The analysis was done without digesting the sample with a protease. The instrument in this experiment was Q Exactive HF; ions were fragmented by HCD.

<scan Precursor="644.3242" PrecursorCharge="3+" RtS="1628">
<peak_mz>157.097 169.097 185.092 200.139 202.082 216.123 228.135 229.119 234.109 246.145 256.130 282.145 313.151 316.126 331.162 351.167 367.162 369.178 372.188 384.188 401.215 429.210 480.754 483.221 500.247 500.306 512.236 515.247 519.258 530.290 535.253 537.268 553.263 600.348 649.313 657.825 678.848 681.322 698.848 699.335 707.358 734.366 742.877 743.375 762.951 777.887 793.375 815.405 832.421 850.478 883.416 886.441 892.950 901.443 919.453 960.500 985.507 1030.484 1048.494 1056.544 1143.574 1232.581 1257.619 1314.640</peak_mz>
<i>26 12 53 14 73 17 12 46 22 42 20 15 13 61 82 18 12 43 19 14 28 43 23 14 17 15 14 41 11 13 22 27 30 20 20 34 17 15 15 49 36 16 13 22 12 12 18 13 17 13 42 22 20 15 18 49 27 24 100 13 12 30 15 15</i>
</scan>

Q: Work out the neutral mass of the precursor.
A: The calculation (m/z − 1.00728) × 3 returns 1929.951 Da.

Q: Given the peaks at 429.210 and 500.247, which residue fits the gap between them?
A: The difference is 71.037, which corresponds to alanine (A), residue mass 71.037.

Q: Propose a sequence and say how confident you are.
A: SNNIASGVKSNAGNVASNVQ
Conf.: 99%

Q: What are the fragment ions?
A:
b2: 202.082
y2-H2O: 228.135
y2-NH3: 229.119
y2: 246.145
b3: 316.126
internal NVAS: 372.188
a4: 401.215
b4: 429.210
b5-NH3: 483.221
b5: 500.247
b14-NH3++: 649.313
b14++: 657.825
b15-NH3++: 698.848
b15++: 707.358
b16-NH3++: 734.366
b16++: 742.877
b8: 743.375
b17-NH3++: 777.887
b19++: 892.950
b12: 1143.574
b14: 1314.640
Probably co-isolated: SPAPPSPPTSEPSPSPSPSQ, 3+, precursor 644.31. Ions: b2 185.092, y2 234.109, b3 256.130, y3 331.162, y5 515.247, b6 537.268, y7 699.335, b9 832.421, y9 883.416, b10 919.453, b11 1048.494, b13 1232.581